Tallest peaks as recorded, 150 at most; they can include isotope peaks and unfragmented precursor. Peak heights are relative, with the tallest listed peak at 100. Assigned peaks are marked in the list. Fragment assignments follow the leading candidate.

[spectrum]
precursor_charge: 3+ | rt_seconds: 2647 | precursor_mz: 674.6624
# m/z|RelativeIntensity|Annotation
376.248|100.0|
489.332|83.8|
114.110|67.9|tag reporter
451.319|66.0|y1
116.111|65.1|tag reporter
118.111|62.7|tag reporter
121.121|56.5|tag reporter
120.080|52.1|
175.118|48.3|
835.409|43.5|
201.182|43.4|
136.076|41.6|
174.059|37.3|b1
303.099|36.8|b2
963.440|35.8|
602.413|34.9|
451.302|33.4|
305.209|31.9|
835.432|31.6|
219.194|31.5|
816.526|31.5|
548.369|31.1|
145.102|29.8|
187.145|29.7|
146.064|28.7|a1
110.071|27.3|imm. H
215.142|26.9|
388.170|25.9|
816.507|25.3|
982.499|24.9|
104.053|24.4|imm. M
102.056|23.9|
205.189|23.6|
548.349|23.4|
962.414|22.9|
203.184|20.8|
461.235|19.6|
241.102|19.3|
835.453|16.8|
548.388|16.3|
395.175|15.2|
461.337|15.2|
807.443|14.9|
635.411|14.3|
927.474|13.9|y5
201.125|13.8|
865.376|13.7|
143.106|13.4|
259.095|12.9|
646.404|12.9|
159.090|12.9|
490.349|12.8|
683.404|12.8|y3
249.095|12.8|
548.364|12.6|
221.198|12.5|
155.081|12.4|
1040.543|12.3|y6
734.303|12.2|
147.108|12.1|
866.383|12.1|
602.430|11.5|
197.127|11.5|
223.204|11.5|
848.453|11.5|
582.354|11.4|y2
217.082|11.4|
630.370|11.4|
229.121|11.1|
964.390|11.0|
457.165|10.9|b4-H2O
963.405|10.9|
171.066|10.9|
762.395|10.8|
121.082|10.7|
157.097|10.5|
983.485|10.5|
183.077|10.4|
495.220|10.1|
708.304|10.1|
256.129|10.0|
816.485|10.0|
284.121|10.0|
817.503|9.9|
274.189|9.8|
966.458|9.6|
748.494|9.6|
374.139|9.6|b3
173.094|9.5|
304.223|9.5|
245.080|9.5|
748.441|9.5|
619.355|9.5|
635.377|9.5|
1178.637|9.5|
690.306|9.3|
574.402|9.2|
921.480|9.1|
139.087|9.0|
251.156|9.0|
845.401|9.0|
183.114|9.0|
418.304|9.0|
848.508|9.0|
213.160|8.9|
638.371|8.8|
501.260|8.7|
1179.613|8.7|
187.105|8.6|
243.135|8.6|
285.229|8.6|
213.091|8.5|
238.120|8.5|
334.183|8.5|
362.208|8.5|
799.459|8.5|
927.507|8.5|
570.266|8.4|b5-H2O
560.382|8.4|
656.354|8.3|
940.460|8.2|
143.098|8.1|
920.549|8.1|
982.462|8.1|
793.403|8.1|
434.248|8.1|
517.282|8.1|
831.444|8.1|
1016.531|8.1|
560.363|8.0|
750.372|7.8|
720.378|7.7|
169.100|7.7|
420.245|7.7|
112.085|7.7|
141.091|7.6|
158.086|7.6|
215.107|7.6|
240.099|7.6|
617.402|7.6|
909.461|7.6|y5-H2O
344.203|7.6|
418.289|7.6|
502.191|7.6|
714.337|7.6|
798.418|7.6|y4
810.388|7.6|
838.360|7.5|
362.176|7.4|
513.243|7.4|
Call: (+42.01)-MEATLEQHLEDTMK(+304.21), probability 90%
PTMs: acetylation on the N-terminus and an iTRAQ 8-plex tag on K14 | Explained intensity: 22% | Bonds covered: 9 of 13 | From protein: Ragulator complex protein LAMTOR5 (LAMTOR5, A0ABI7Y8D0) | Position in protein: 1-14 | Species: Felis catus | Neutral mass: 2020.965 Da

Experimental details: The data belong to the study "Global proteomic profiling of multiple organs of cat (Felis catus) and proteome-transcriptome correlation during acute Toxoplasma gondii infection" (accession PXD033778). The sample analysed here came from Felis catus. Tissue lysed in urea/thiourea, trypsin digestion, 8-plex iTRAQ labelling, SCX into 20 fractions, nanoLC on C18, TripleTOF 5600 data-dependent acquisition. Recorded for this sample: time: 7 days post-infection. The proteins underwent trypsin digestion. Mass spectrometer: TripleTOF 5600.